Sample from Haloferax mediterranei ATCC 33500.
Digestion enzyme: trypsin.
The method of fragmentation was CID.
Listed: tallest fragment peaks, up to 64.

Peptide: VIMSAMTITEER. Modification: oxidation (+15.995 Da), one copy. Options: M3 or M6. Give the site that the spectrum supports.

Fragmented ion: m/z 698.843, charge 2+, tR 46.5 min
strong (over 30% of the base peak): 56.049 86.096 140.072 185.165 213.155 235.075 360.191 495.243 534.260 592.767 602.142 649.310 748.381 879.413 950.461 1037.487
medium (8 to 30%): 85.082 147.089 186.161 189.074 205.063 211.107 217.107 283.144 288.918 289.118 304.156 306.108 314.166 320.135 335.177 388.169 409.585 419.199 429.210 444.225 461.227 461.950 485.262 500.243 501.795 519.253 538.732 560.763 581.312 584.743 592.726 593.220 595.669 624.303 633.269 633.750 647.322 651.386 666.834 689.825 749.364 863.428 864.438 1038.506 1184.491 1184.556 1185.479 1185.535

What is seen for b3+ at 360.191, y7+ at 879.413 and y9+ at 1037.487 fits M3 and does not fit M6. Assigned site M3: VIM[Oxidation]SAMTITEER.

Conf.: 0.99
Interpreted peaks: y2+ (304.156) | y4+ (534.260) | y6+ (748.381) | y7+ (879.413) | y8+ (950.461) | y9+ (1037.487) | y9++ (519.253) | y10++ (592.767) | b3+ (360.191) | b6+ (649.310) | b8+ (863.428) | y10-CH4SO++ (560.763) | b4-H2O+ (429.210) | a2+ (185.165) | M[Oxidation]SA internal (306.108) | imm(L/I) (86.096)